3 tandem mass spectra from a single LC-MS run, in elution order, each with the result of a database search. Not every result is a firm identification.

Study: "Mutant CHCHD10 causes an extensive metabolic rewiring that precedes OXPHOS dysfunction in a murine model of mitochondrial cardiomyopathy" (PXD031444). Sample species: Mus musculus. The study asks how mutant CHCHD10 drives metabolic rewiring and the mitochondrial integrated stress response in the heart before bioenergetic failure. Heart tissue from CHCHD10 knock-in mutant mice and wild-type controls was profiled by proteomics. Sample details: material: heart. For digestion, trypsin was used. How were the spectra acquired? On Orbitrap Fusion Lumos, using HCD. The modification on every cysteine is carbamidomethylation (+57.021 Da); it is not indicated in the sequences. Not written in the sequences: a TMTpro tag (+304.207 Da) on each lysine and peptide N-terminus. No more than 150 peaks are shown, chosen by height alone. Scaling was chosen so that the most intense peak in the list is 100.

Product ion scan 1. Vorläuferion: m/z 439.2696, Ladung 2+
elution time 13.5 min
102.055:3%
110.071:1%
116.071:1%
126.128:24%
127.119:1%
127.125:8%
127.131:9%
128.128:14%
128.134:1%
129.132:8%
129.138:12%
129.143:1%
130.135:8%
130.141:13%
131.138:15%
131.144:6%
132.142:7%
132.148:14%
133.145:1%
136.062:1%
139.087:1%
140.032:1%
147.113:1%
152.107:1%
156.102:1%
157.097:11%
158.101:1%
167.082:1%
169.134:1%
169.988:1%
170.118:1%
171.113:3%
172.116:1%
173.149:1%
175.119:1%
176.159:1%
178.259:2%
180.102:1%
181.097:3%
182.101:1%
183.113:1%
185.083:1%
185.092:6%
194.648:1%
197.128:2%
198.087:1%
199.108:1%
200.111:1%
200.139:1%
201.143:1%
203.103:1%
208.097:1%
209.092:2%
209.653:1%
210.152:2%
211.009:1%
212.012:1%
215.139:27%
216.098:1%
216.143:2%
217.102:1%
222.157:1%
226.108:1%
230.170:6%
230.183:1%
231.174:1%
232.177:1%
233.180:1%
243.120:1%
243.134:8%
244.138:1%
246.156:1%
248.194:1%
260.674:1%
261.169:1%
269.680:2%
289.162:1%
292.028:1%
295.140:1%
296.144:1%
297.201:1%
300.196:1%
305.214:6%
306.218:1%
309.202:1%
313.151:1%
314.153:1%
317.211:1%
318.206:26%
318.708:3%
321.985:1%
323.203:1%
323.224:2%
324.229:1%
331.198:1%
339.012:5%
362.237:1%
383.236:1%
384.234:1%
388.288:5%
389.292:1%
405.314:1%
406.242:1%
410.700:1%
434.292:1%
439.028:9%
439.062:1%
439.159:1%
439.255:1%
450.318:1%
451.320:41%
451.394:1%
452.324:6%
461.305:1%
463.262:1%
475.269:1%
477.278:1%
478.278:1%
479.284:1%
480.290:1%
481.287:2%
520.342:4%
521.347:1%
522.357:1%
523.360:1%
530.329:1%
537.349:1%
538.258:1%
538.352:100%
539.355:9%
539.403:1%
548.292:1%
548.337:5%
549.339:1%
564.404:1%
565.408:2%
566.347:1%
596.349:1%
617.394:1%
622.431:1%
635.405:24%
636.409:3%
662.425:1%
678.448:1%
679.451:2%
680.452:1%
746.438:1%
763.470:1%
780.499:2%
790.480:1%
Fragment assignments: -
ID: none found
Measured neutral mass: 876.525 Da

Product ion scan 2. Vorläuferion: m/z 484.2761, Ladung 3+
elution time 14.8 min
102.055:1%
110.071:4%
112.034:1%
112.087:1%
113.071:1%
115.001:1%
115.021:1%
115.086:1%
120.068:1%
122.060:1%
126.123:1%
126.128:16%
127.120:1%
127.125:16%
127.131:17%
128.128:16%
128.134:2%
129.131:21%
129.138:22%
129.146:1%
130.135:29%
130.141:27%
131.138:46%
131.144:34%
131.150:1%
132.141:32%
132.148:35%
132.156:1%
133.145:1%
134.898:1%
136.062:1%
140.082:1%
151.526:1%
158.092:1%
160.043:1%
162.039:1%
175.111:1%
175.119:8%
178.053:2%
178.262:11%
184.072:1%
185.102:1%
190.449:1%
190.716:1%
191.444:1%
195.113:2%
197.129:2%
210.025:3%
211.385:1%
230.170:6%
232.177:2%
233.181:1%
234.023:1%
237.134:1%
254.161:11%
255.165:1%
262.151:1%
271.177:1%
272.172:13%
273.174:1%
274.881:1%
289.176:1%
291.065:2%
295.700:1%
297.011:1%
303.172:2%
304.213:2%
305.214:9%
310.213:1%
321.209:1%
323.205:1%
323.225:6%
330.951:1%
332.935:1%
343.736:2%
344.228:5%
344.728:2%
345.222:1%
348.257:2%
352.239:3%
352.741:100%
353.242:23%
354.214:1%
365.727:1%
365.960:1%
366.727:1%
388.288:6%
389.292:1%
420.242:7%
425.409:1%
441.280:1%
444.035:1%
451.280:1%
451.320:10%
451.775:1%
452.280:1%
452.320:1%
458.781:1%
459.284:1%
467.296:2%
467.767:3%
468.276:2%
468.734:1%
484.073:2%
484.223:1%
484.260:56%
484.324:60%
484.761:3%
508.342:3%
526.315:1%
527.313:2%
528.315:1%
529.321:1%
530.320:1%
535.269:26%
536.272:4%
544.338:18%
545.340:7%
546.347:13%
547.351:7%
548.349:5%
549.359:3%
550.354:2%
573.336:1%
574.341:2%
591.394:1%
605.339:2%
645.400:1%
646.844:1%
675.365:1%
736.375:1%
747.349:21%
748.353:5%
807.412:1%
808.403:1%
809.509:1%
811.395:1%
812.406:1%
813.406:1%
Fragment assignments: 112.087 immonium R-NH3 | 126.123 reporter ion | 126.128 reporter ion | 127.120 reporter ion | 127.125 reporter ion | 127.131 reporter ion | 128.128 reporter ion | 128.134 reporter ion | 129.131 reporter ion | 129.138 reporter ion | 129.146 reporter ion | 130.135 reporter ion | 130.141 reporter ion | 131.138 reporter ion | 131.144 reporter ion | 131.150 reporter ion | 132.141 reporter ion | 132.148 reporter ion | 133.145 reporter ion | 254.161 int PR | 255.165 int PR M+1 | 295.700 y(2)-NH3++ | 304.213 y(2)++ | 305.214 cleaved tag | 344.228 y(3)-NH3++ | 344.728 y(3)-NH3++ M+1 | 352.741 y(3)++ | 353.242 y(3)++ M+1 | 420.242 b(1) | 451.320 y(1) | 452.320 y(1) M+1 | 458.781 y(5)++ | 459.284 y(5)++ M+1 | 535.269 b(2) | 536.272 b(2) M+1 | 747.349 b(4) | 748.353 b(4) M+1
ID: DDPDPRK (confidence 65%)
Measured neutral mass: 1449.806 Da

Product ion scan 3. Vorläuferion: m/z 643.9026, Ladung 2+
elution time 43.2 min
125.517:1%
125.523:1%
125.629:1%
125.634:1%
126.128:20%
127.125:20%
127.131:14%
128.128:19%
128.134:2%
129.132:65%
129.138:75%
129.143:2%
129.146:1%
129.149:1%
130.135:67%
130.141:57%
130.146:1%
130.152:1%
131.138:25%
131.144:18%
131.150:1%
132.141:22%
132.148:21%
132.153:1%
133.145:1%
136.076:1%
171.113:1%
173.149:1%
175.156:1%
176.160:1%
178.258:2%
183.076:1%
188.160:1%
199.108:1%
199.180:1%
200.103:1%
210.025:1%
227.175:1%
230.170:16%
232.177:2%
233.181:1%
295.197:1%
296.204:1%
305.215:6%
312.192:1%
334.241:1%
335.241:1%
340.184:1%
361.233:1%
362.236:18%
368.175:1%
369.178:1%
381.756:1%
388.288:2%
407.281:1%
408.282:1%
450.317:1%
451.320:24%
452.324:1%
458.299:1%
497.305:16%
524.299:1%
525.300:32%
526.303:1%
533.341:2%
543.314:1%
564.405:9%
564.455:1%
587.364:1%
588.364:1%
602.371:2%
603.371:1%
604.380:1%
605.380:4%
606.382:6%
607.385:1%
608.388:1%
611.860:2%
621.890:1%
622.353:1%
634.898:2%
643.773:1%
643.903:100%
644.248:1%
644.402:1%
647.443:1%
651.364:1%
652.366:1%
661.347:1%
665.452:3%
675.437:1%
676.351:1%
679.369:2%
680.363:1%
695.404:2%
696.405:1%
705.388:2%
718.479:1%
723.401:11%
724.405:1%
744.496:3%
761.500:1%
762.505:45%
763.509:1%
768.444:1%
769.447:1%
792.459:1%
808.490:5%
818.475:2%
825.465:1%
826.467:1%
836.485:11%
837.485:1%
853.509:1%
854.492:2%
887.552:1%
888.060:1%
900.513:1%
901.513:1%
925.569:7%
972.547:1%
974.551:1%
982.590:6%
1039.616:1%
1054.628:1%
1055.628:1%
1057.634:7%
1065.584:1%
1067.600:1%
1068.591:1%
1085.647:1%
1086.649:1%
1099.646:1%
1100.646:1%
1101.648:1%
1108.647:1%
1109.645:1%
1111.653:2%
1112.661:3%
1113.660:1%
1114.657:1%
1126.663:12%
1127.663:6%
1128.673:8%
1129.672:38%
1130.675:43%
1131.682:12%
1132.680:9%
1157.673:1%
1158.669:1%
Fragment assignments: -
ID: no reliable match
Measured neutral mass: 1285.791 Da